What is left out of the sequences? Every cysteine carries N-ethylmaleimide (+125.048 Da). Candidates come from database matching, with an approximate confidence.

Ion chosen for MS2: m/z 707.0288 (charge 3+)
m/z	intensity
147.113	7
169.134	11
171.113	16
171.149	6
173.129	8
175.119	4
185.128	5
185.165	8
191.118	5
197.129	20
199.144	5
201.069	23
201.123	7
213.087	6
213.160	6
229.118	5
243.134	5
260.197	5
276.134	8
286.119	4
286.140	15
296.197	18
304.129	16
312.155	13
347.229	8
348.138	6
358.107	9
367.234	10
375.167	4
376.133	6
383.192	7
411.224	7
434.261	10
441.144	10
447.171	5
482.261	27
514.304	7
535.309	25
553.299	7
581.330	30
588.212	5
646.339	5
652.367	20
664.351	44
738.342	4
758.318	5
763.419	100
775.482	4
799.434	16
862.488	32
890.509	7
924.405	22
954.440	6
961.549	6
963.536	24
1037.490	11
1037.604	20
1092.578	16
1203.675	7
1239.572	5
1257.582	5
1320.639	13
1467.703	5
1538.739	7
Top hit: VADPVVAFCETVVETSSLK (confidence 99%)
Modifications: only the fixed ones
Precursor mass error: +4.3 ppm
Share of listed intensity explained: 74%
Cleavages seen: 17 of 18
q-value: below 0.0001
Protein: 116 kDa U5 small nuclear ribonucleoprotein component (Dmel\CG4849, Q9VAX8)
Location: 658-676
Neutral mass: 2118.065 Da
Stretches of unproven order: V1-A2
Annotated peaks:
| m/z | ion |
|---|---|
| 763.419 | y7 |
| 664.351 | y6 |
| 862.488 | y8 |
| 581.330 | b6 |
| 482.261 | b5 |
| 535.309 | y5 |
| 963.536 | y9 |
| 197.129 | int(PV) |
| 652.367 | b7 |
| 296.197 | int(PVV) |
| 171.113 | b2 |
| 1092.578 | y10 |
| 799.434 | b8 |
| 286.140 | b3 |
| 312.155 | int(DPV) |
| 1320.639 | y11 |
| 169.134 | int(PV-CO) |
| 434.261 | y4 |
| 367.234 | int(PVVA) |
| 358.107 | int(CE) |
| 173.129 | int(TV-CO) |
| 347.229 | y3 |
| 201.123 | int(TV) |
| 147.113 | y1 |
| 514.304 | int(PVVAF) |
| 411.224 | int(DPVV) |
| 383.192 | b4 |
| 1538.739 | y13 |
| 376.133 | int(FC) |
| 213.087 | int(DP) |
| 348.138 | int(FC-CO) |
| 171.149 | int(VV-CO) |
| 199.144 | int(VV) |
| 1239.572 | b11-H2O |
| 1257.582 | b11 |
| 646.339 | y6-H2O |
| 229.118 | int(VE) |
| 447.171 | int(AFC) |
| 260.197 | y2 |
| 1467.703 | y12 |

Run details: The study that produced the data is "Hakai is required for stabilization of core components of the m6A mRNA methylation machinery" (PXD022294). Origin (species): Drosophila melanogaster. Sample details: strain: S2R+; material: cells; genotype: control knockdown (lacZ dsRNA). Peptides were generated by digestion with trypsin. Fragment spectra were generated by HCD and measured on Q Exactive Plus.